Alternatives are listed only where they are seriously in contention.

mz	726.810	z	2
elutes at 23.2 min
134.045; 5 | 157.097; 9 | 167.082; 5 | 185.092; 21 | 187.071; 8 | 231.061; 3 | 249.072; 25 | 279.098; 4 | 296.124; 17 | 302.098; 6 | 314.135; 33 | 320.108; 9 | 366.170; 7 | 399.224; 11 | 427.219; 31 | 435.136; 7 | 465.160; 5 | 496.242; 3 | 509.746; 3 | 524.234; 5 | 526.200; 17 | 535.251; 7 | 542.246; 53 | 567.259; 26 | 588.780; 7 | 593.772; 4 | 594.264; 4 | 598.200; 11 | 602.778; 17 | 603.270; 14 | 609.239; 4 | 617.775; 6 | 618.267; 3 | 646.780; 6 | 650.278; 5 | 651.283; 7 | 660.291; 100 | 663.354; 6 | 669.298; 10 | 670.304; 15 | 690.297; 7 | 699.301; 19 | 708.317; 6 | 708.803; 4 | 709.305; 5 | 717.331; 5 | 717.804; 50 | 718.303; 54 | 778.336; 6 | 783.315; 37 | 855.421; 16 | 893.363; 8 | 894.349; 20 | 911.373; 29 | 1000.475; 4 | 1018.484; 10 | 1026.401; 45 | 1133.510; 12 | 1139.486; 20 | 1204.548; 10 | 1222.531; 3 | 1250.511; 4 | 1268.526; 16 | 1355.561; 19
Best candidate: PSELDQGKYDADD, confident, 99%
Chemical formula: C60H89N15O27 | Monoisotopic mass: 1451.6052 Da | Cleavages seen: 11 of 12 | Order taken from the database: G7-K8
Fragment assignments: y1 = 134.045 | a2 = 157.097 | b2-18 = 167.082 | b2 = 185.092 | internal DA = 187.071 | y2-18 = 231.061 | y2 = 249.072 | internal YD = 279.098 | b3-18 = 296.124 | y3-18 = 302.098 | b3 = 314.135 | y3 = 320.108 | a4 = 399.224 | b4 = 427.219 | y4 = 435.136 | internal YDAD = 465.160 | b9^2 = 509.746 | b5-18 = 524.234 | b5 = 542.246 | b10^2 = 567.259 | b11-18^2 = 593.772 | b11-17^2 = 594.264 | y5 = 598.200 | b11^2 = 602.778 | b12-18^2 = 651.283 | b12^2 = 660.291 | b6 = 670.304 | precursor-18^2 = 717.804 | precursor-17^2 = 718.303 | y7 = 783.315 | b8 = 855.421 | y8-18 = 893.363 | y8-17 = 894.349 | y8 = 911.373 | b9-18 = 1000.475 | b9 = 1018.484 | y9 = 1026.401 | b10 = 1133.510 | y10 = 1139.486 | b11 = 1204.548 | y11-18 = 1250.511 | y11 = 1268.526 | y12 = 1355.561

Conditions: Recorded for this sample: run type: standard. The fragments were produced by HCD. These are synthetic peptides, not a digest.